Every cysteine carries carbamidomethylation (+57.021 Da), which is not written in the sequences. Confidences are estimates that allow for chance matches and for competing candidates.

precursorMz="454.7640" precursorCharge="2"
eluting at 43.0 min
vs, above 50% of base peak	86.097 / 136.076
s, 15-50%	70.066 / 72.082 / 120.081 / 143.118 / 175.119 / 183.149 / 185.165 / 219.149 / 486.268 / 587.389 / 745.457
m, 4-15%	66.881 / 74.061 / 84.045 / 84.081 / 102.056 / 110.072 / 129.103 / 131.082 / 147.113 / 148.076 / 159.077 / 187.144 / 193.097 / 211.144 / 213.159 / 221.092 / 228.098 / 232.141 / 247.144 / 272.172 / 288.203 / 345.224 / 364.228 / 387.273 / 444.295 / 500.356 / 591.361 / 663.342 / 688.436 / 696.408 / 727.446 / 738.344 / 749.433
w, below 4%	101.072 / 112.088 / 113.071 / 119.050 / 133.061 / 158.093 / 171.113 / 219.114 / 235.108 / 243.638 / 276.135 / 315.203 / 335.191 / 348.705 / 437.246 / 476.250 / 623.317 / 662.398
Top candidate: YGTSLVIR, almost certain
PTMs: none
Calculated monoisotopic mass: 907.5127 Da
Error: +0.8 ppm
Cleavages seen: 7 of 7
Protein: Molybdopterin binding domain (Pden_1980, A1B3H8)
Protein positions: 219-226
Protein's organism: Paracoccus denitrificans
Observed mass: 907.513 Da
Residues the ladder does not order: none
Assignments: {"imm. Y": 136.076, "imm. L/I": 86.097, "imm. V": 72.082, "y7": 745.457, "int(LV-CO)": 185.165, "y1": 175.119, "y5": 587.389, "b2": 221.092, "y6": 688.436, "y3": 387.273, "y7-H2O++": 364.228, "y4": 500.356, "y7-H2O": 727.446, "a2": 193.097, "imm. T": 74.061, "int(LV)": 213.159, "y2": 288.203, "imm. R-NH3": 112.088, "y1-NH3": 158.093}
Another precursor seems to contribute: ASSAFVLGR (2+), giving b2 159.077, y2 232.141, y3 345.224, y4 444.295, y5 591.361, y6 662.398, y7 749.433

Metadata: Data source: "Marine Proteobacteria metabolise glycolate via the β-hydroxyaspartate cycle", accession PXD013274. Derived from Paracoccus denitrificans PD1222. Proteins were proteolysed with trypsin. Acquisition instrument: Q Exactive.